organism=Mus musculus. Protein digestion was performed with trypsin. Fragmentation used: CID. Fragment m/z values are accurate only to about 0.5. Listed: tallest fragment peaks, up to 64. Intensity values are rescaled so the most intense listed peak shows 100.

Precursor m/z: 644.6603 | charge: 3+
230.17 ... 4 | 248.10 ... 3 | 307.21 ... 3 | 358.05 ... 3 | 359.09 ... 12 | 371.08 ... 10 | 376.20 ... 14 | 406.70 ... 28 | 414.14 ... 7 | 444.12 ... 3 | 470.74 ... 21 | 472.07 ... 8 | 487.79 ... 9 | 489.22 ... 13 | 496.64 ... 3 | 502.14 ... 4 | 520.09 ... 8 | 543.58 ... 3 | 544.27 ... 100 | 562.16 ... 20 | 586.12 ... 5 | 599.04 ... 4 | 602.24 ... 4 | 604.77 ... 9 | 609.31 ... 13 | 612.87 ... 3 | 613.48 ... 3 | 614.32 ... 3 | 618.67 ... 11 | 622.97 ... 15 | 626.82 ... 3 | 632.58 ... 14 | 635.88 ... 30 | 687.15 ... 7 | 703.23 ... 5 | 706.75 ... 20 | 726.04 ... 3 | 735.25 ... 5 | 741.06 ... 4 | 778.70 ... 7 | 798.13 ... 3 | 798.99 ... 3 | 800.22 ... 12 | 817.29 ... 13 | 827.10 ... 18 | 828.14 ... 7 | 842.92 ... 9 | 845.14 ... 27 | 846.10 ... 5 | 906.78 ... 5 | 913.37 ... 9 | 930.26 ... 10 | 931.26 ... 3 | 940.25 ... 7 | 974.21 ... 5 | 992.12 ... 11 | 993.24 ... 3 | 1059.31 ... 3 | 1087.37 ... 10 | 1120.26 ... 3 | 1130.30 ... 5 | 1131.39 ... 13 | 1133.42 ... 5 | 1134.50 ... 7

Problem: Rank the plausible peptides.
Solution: [+229.1629]-ASPQQAQFPEVGSGAQT
Conf.: secure

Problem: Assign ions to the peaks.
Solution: 248.10 [y2 +QT], 376.20 [y4 +GA], 520.09 [y6 +GS], 845.14 [y9 +PEV], 992.12 [y10 +F], 1120.26 [y11 +Q], 406.70 [b6++], 940.25 [b7 +Q], 470.74 [b7++], 1087.37 [b8 +F], 544.27 [b8++], 706.75 [b11++ +PEV], 735.25 [b12++ +G], 778.70 [b13++ +S], 842.92 [b15++ +GA], 906.78 [b16++ +Q], 358.05 [y4-H2O], 359.09 [y4-NH3], 502.14 [y6-H2O], 371.08 [b5++ or b2-NH3], 846.10 [y9 iso1], 993.24 [y10 iso1]

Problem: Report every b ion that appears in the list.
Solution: b6, b7, b8, b11, b12, b13, b15 and b16.

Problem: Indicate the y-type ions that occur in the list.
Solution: y2, y4, y6, y9, y10 and y11.

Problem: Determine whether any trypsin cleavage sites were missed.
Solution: No site was missed.

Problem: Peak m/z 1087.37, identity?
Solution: That's b8 at m/z 1087.37, in other words the first 8 residues (ASPQQAQF), charge 1+.